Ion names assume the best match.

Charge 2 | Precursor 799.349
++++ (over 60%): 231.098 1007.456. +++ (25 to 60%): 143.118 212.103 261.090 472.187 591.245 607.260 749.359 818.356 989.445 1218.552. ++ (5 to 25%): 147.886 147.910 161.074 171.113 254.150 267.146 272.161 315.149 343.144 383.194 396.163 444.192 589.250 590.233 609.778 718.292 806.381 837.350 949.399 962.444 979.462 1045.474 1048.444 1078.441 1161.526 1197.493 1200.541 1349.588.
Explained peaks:
591.25  y6
1197.49  y12
171.11  b2
272.16  b3
749.36  b7
806.38  b8
1007.46  b10
1161.53  b12
1218.55  b13
609.78  b13++
1349.59  b14
231.10  y2-H2O
254.15  b3-H2O
383.19  b4-H2O
989.45  b10-H2O
1200.54  b13-H2O
143.12  a2
979.46  a10
212.10  internal PN
261.09  internal ME
343.14  internal PGGM
396.16  internal NHGS
472.19  internal PGGME
607.26  internal PNHGSN
Peptide candidates: {"GLTEPNHGSNPGGMET": "99%"}
Mods: none; Theoretical neutral mass: 1596.6838 Da; Matched intensity: 77%; Bond coverage: 9 of 15; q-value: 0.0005; Organism: Caenorhabditis elegans; Cleavage: one end was not made by the enzyme

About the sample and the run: This one is from Caenorhabditis elegans. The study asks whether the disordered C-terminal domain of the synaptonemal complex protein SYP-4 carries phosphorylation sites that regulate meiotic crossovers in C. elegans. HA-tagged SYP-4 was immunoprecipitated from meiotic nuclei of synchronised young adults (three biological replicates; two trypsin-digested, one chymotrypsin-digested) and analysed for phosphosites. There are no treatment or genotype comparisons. Digestion enzyme: chymotrypsin.